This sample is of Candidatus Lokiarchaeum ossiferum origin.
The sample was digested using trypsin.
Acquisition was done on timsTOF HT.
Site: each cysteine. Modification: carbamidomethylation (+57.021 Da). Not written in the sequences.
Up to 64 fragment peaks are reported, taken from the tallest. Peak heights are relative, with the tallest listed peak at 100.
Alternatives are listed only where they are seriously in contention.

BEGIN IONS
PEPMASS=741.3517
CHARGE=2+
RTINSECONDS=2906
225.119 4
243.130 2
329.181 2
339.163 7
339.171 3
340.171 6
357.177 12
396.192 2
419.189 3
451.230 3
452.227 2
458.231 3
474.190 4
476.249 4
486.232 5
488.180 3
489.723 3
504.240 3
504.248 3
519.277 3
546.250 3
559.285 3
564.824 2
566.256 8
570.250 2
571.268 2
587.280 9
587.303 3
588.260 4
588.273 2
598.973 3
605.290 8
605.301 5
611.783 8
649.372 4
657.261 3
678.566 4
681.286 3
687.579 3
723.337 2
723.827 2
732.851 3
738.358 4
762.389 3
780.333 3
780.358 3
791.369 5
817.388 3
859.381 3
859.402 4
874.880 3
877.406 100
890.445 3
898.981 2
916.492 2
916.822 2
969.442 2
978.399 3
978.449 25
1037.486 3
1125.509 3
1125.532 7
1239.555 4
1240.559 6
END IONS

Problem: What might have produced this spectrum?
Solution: ELNFTPVDDFER (99%)

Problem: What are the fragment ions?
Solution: 451.230 is y3; 566.256 is y4; 681.286 is y5; 780.358 is y6; 877.406 is y7; 978.449 is y8; 489.723 is y8++; 1125.532 is y9; 1239.555 is y10; 243.130 is b2; 357.177 is b3; 504.248 is b4; 605.290 is b5; 859.402 is y7-H2O; 611.783 is y10-NH3++; 225.119 is b2-H2O; 339.163 is b3-H2O; 486.232 is b4-H2O; 587.280 is b5-H2O; 588.260 is b5-NH3; 329.181 is a3; 476.249 is a4

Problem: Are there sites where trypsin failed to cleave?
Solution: None were missed.

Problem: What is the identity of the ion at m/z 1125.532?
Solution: m/z 1125.532 = y9; the last 9 residues (FTPVDDFER), charge 1+.

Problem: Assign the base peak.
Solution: The m/z 877.406 peak is y7, meaning the last 7 residues (PVDDFER), charge 1+.